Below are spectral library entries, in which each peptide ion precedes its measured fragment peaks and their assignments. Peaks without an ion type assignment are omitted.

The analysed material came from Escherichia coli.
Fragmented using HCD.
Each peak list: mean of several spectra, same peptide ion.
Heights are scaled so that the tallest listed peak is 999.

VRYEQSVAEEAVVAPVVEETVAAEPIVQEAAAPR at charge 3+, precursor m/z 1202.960
169.134 56 int(PV-28)
175.119 33 y1
197.129 100 int(PV)
229.119 33 int(VE)
259.093 21 int(EE)
272.172 172 y2
296.198 95 int(PVV)
343.210 98 y3
358.161 23 int(VEE)
401.168 23 int(AEEA)
414.247 46 y4
425.240 102 int(PVVE)
485.284 67 y5
526.297 46 y10(2+)
554.283 106 int(PVVEE)
596.286 70 b10(2+)
614.327 44 y6
622.800 26 b11-18(2+)
631.805 137 b11(2+)
655.330 56 int(PVVEET)
672.334 26 b12-18(2+)
681.339 104 b12(2+)
730.874 56 b13(2+)
742.385 82 y7
766.392 44 b14(2+)
826.439 25 y16(2+)
841.454 63 y8
862.443 70 b7
933.480 52 b8
1051.591 999 y10
1062.522 58 b9
1084.549 24 b20-18(2+)
1162.623 31 y11-18
1191.566 66 b10
1251.671 482 y12
1262.602 127 b11
1322.708 489 y13
1333.674 42 a12
1361.672 200 b12
1421.777 108 y14
1432.743 61 a13
1460.740 349 b13
1503.782 56 a14
1522.825 66 y15
1531.778 467 b14
1651.868 31 y16
1727.899 46 b16
1780.911 30 y17
1826.969 32 b17
2076.104 31 y20
Estimated probability: 99%

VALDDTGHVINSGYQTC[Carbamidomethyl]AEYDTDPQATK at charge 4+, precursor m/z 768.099
129.102 113 y1-18
133.043 132 immonium C(cam)
136.076 860 immonium Y
143.118 271 a2
147.113 95 y1
171.113 309 b2
201.088 73 int(AE)
202.084 60 int(NS)
226.119 189 int(PQ)
232.076 62 int(C[Carbamidomethyl]A)
248.161 84 y2
262.086 59 int(TC[Carbamidomethyl])
279.098 71 int(YD)
292.129 72 int(YQ)
297.156 127 int(PQA)
319.199 141 y3
361.118 88 int(C[Carbamidomethyl]AE)
398.203 58 int(PQAT)
526.294 60 y5-18
544.310 999 y5
631.315 65 b13-18(2+)
640.318 71 b13(2+)
659.338 107 y6
760.386 230 y7
809.379 113 b8
875.413 309 y8
908.448 100 b9
1021.529 119 b10
1038.476 276 y9
1167.518 125 y10
1238.562 96 y11
1279.632 113 b13
1442.693 58 b14
Estimated probability: 99%

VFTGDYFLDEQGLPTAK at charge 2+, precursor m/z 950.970
218.150 91 y2
219.149 413 a2
247.144 311 b2
249.123 58 int(FT)
252.134 24 int(PTA-18)
270.145 24 int(PTA)
274.103 136 int(TGD)
311.140 33 int(YF)
319.198 51 y3
336.118 30 int(GDY)
348.192 76 b3
387.203 31 b4-18
398.240 99 y4-18
416.250 999 y4
421.172 81 int(FTGD)
437.167 48 int(TGDY)
502.229 87 b5-18
520.240 66 b5
529.336 53 y5
586.356 186 y6
655.309 49 a6
665.292 66 b6-18
683.302 72 b6
714.416 92 y7
802.376 24 a7
825.444 28 y8-18
830.370 42 b7
843.457 143 y8
844.472 46 y8+i
925.446 27 b8-18
941.964 42 precursor-18(2+)
958.484 372 y9
1071.569 403 y10
1218.638 381 y11
1372.608 24 b12
1381.700 167 y12
1496.728 77 y13
1553.750 162 y14
1654.800 192 y15
Estimated probability: 99%

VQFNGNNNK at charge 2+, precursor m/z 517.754
120.081 192 immonium F
129.102 891 y1-18
130.086 158 y1-17
147.112 199 y1
200.139 138 a2
211.107 572 b2-17
228.134 709 b2
261.155 119 y2
375.200 270 b3
489.244 115 b4
546.264 427 b5
643.278 159 b6-17
660.301 432 b6
790.338 153 y7-17
807.373 999 y7
918.398 181 y8-17
Estimated probability: 99%